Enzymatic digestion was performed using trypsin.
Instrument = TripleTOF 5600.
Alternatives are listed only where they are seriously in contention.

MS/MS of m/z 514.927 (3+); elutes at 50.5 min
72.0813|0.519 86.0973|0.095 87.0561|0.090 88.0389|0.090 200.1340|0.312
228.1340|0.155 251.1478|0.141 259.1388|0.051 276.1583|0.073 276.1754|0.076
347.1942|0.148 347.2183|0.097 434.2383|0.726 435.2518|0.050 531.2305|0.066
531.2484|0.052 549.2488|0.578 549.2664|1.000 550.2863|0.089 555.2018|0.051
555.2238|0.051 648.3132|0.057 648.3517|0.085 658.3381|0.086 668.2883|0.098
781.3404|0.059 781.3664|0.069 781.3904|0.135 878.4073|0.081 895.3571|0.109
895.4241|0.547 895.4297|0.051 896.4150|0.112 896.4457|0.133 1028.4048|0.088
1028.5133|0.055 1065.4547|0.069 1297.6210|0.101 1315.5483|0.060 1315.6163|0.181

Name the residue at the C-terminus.
R, that is, arginine.

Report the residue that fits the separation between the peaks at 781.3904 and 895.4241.
The residue mass of asparagine (N) is 114.0429, which matches the gap of 114.0337.

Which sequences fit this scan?
1) NIIHTSDNVDSATR (prob. 0.99)

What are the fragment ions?
549.2664 [y5], 434.2383 [y4], 895.4241 [b8], 72.0813 [immonium V], 200.1340 [a2], 1315.6163 [y12], 228.1340 [b2], 347.1942 [y3], 251.1478 [int IH], 781.3904 [b7], 896.4150 [b8+i], 1297.6210 [y12-H2O], 86.0973 [immonium L/I], 87.0561 [a1], 88.0389 [immonium D], 658.3381 [y12²⁺], 648.3517 [b6-H2O], 878.4073 [b8-NH3], 276.1583 [y2], 1065.4547 [y10], 648.3132 [y6], 531.2484 [y5-H2O], 259.1388 [y2-NH3]

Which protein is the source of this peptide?
Nucleoside diphosphate kinase (Lreu_0202, A5VHZ8, Limosilactobacillus reuteri), residues 119 to 132.